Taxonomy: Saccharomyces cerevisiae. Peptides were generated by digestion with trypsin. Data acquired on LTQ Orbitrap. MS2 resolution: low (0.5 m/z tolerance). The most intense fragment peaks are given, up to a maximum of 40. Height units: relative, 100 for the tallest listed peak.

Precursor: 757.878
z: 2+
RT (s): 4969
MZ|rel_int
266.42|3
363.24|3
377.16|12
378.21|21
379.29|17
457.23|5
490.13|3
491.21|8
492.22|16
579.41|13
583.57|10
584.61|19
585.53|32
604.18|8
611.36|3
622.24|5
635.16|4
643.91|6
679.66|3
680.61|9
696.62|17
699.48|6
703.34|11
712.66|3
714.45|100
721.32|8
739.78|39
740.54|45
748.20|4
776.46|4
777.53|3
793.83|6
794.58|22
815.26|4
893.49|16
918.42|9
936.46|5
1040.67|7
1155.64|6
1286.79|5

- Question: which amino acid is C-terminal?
  Residue: lysine (K).

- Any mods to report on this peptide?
  Yes, a heavy SILAC label on K13.

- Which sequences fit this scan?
  EVMDFVNTPLTDK[+6.0201] [99%]

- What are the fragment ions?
  b_4-H2O+ at 457.23, y_5+ at 579.41, b_5-H2O+ at 604.18, b_5+ at 622.24, y_11++ at 643.91, y_6+ at 680.61, b_6-H2O+ at 703.34, b_6+ at 721.32, y_7-H2O+ at 776.46, y_7+ at 794.58, y_8+ at 893.49, b_8-H2O+ at 918.42, b_8+ at 936.46, y_9+ at 1040.67, y_10+ at 1155.64, y_11+ at 1286.79